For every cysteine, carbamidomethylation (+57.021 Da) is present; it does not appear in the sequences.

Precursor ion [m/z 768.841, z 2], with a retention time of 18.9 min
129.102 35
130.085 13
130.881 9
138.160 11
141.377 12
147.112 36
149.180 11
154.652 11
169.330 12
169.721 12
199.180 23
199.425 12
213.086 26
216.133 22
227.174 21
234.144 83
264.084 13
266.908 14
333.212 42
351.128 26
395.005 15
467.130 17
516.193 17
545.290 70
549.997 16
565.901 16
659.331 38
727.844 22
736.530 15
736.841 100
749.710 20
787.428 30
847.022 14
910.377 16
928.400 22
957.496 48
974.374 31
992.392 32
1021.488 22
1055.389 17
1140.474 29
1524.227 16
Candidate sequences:
* [-17.0265]-QTSSESM[+15.9949]KNPDVSK - 99%
Formula: C61H101N17O27S
Calculated monoisotopic mass: 1535.6774 Da
Explained intensity: 65%
Backbone bonds with an ion: 8 of 13
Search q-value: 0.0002
From protein: AsmA family protein (Fjoh_1548, A5FJN3)
Measured neutral mass: 1535.667 Da
Interpreted peaks:
y1-H2O: 129.102
y1-NH3: 130.085
y1: 147.112
b2: 213.086
y2-H2O: 216.133
y2: 234.144
y3: 333.212
b5: 516.193
y5: 545.290
y6: 659.331
precursor-CH4SO++: 736.841
y7: 787.428
b9-CH4SO: 928.400
y9-CH4SO: 957.496
b9-H2O: 974.374
b9: 992.392
y9: 1021.488
b11-CH4SO: 1140.474

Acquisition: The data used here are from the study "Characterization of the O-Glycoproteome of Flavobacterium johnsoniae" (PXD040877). The sample was taken from Flavobacterium johnsoniae UW101. The sample: strain: UW101; material: soluble fraction; extract: SDS-PAGE gel bands, trypsin digest. Protease used: trypsin. Data acquired on Orbitrap Fusion Lumos.